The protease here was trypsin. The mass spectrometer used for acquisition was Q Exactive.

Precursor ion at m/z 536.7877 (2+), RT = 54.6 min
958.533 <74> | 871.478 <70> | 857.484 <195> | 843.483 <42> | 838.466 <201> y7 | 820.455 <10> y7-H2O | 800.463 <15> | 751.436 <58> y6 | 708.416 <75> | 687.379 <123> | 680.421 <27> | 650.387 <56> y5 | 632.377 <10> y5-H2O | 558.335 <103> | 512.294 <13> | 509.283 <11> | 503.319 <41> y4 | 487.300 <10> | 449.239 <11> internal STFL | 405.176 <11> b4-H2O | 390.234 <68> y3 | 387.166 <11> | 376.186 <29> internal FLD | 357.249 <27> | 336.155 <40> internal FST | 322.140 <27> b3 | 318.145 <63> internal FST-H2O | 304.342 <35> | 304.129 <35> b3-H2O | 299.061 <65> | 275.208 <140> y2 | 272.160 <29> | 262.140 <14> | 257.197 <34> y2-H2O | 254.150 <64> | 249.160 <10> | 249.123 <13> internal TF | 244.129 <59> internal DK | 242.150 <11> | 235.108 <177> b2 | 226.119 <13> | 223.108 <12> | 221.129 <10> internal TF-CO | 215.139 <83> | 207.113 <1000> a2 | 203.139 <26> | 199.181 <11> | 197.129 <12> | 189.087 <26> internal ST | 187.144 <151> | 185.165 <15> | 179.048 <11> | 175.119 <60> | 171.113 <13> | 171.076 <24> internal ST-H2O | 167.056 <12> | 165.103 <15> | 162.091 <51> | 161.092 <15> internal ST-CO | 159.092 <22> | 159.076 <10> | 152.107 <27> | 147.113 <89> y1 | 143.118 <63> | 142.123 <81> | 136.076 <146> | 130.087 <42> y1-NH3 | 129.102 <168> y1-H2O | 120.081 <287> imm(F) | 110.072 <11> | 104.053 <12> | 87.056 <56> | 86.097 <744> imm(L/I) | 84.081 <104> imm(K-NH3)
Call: SFSTFLDKK, secure
Modifications: none
Molecular formula: C50H77N11O15
Theoretical neutral mass: 1071.5601 Da
Precursor error: +0.7 ppm
Intensity explained: 65%
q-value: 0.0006